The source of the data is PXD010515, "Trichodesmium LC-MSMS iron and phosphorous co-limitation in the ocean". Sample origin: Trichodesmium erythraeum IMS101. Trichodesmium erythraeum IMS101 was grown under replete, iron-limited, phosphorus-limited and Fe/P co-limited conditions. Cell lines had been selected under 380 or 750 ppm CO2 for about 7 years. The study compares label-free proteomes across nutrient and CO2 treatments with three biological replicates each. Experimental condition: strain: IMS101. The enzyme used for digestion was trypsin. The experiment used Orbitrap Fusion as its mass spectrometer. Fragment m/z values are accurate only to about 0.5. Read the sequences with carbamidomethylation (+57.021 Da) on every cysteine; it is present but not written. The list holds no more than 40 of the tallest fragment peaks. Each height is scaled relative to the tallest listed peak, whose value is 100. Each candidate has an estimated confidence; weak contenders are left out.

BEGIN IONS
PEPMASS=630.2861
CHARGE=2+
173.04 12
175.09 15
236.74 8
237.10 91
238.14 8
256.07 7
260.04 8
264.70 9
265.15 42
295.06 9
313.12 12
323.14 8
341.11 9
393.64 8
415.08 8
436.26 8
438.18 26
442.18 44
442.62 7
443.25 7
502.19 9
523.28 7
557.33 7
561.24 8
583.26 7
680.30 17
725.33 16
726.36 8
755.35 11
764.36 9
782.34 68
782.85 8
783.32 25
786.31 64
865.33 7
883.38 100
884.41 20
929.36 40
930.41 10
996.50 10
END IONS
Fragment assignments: 175.09 -> y1 +R, 436.26 -> y3 +NF, 725.33 -> y6 +STT, 782.34 -> y7 +G, 929.36 -> y8 +F, 173.04 -> b2 +GD, 764.36 -> y7-H2O, 313.12 -> b4-H2O, 726.36 -> y6 M+1, 930.41 -> y8 M+1
Top candidate: GDGTFGSTTNFR
Confidence: very strong
Modified residues: none
Formula: C53H78N16O20
Intensity explained: 25%
Bond coverage: 6 of 11
Protein: Na-Ca exchanger/integrin-beta4 (Tery_1906, Q114B3)
Protein positions: 348-359
Neutral mass: 1258.558 Da